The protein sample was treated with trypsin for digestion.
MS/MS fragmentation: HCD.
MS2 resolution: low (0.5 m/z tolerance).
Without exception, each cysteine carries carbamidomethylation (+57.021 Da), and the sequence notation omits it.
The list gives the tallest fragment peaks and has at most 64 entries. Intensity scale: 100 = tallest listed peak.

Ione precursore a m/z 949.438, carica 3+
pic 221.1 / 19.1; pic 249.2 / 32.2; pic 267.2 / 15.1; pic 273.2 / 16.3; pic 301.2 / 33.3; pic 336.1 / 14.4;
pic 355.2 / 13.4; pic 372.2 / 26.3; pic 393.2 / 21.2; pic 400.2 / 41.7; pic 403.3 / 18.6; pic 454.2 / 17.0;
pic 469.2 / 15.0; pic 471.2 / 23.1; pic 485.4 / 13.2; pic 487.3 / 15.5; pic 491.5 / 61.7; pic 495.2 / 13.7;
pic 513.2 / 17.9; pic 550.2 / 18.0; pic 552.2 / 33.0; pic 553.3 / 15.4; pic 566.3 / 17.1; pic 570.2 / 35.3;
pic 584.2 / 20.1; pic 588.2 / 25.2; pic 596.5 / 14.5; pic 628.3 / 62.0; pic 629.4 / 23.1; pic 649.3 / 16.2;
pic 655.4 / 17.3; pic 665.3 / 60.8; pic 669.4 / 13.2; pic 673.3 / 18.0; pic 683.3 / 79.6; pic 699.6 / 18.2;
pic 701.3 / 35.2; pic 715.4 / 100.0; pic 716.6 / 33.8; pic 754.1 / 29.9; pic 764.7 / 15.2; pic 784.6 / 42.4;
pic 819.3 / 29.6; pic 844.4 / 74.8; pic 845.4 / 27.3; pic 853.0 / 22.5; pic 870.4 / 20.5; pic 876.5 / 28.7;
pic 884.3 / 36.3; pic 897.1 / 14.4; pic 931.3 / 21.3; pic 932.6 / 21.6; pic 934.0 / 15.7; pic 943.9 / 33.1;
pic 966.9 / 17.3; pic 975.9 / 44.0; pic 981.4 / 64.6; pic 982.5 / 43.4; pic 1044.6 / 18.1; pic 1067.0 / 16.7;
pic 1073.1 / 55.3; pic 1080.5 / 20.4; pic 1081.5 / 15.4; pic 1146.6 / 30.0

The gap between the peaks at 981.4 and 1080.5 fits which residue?
Observed difference: 99.1. Matching residue: valine (V). Residue mass: 99.1.

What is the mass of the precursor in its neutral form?
Take the m/z, subtract 1.00728, multiply what remains by 3, and you get 2845.292 Da.

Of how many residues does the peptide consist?
27 residues long.

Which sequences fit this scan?
GYGDYFGHSTGHGLGMEVHESPGLSVR
Chance of being right: 99%

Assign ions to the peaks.
b2 (221.1), b4 (393.2), y5-H2O (513.2), y17+++ (588.2), y6 (628.3), y6 13C (629.4), y13++ (699.6), y7 (715.4), b15++ (754.1), y15++ (784.6), b16++ (819.3), y8 (844.4), y8 13C (845.4), y16++ (853.0), b17++ (884.3), b8 (897.1), y19++ (975.9), y9 (981.4), y9 13C (982.5), y10 (1080.5), y10 13C (1081.5)

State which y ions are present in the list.
y6, y7, y8, y9, y10, y13, y15, y16, y17 and y19.

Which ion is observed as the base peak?
It is y7 at m/z 715.4: the last 7 residues (SPGLSVR), charge 1+.